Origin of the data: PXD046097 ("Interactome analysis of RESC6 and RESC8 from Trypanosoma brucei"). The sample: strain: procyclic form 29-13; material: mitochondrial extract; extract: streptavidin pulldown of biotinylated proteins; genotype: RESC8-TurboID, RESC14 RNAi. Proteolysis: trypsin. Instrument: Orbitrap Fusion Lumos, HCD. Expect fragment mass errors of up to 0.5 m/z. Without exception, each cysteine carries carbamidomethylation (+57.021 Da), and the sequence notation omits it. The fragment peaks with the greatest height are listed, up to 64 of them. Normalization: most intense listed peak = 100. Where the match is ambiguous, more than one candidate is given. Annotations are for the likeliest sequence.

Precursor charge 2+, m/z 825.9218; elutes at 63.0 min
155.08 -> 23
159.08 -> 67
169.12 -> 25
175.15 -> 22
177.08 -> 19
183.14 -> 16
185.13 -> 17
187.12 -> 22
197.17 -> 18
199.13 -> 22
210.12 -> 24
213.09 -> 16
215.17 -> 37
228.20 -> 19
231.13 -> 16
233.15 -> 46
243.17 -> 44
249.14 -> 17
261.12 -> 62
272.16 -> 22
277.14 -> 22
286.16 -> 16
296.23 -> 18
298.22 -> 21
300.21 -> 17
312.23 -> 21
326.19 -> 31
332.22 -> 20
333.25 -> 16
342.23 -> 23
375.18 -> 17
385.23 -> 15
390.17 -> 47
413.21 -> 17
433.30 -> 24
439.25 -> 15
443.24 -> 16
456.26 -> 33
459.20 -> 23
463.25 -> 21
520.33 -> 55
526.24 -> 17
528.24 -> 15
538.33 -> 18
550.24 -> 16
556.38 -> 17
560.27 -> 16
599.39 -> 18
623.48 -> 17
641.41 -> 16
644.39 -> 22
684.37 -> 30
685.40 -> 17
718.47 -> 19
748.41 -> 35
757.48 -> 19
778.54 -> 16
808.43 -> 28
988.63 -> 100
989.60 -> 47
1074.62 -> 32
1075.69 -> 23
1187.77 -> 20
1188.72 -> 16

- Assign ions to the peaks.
  187.12 → y2-NH3+
233.15 → a2+
243.17 → y3-H2O+ or b2-H2O+
261.12 → y3+ or b2+
332.22 → y4+
390.17 → b3+
433.30 → y5+
550.24 → b4+
778.54 → y8+
988.63 → y10+
989.60 → y10+ M+1

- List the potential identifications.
  M[+15.9949]LECIPLTMLTAGGK (prob. 99%)

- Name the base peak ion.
  For m/z 988.63, the assignment is y10+: the last 10 residues (PLTMLTAGGK), charge 1+.

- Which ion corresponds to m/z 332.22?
  For m/z 332.22, the assignment is y4+: the last 4 residues (AGGK), charge 1+.

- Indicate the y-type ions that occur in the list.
  y4, y5, y8 and y10.